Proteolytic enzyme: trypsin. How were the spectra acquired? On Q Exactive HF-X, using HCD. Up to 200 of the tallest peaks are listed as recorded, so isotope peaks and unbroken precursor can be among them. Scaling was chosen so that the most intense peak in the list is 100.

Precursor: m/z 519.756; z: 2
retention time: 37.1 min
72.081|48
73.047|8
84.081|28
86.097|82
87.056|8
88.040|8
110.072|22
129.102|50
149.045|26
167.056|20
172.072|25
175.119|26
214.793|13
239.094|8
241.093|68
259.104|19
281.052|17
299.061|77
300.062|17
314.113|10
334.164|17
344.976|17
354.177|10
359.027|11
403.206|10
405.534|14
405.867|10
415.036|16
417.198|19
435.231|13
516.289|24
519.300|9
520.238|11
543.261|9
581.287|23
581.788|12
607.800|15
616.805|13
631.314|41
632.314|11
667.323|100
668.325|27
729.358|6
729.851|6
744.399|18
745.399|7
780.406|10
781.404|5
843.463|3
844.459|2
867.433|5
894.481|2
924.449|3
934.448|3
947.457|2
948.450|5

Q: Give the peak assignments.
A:
  175.119 y1 +R
  667.323 y5
  334.164 y5++
  780.406 y6 +I
  867.433 y7 +S
  172.072 b2 +NG
  259.104 b3 +S
  241.093 b3-H2O
  354.177 b4-H2O
  87.056 a1
  86.097 immonium L/I
  668.325 y5 M+1
  781.404 y6 M+1

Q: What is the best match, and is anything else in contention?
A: {"NGSIPTYMR": "99%"}

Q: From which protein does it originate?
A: CLIP-associating protein 2 (Clasp2, Q8BRT1), residues 635 to 643.